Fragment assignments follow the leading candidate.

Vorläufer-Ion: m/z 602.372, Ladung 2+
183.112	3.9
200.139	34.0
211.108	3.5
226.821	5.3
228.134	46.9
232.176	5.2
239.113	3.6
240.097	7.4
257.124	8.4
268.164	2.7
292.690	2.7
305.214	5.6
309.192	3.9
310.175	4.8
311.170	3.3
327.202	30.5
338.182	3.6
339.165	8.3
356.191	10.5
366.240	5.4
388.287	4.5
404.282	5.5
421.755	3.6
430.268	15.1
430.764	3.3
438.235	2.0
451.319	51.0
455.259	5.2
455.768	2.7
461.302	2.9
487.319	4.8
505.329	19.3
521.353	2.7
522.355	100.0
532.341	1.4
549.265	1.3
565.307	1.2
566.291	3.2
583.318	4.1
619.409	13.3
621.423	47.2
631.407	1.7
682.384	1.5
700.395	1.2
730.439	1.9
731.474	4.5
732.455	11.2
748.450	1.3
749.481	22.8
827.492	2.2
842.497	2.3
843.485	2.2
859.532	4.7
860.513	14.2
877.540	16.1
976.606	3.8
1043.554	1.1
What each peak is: 451.319 is y1 +K(tmtpro), 522.355 is y2 +A, 621.423 is y3 +V, 749.481 is y4 +Q, 877.540 is y5 +Q, 976.606 is y6 +V, 228.134 is b2 +NL, 327.202 is b3 +V, 455.259 is b4 +Q, 583.318 is b5 +Q, 682.384 is b6 +V, 505.329 is y2-NH3, 731.474 is y4-H2O, 732.455 is y4-NH3, 860.513 is y5-NH3, 430.764 is y5-NH3^2+, 211.108 is b2-NH3, 309.192 is b3-H2O, 310.175 is b3-NH3, 438.235 is b4-NH3, 565.307 is b5-H2O, 566.291 is b5-NH3, 200.139 is a2, 257.124 is internal-QQ, 356.191 is internal-VQQ, 305.214 is whole tag
Proposed peptides:
#1 NLVQQVAK(tmtpro)	confident, 99%
Elemental formula: C47[13C]7H95N13[15N]2O15
Calculated mass: 1202.7308 Da
Matched intensity: 78%
Observed mass: 1202.729 Da
Order not shown by the fragments: N1-L2

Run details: Protein digestion was performed with trypsin. The instrument in this experiment was Orbitrap Fusion Lumos.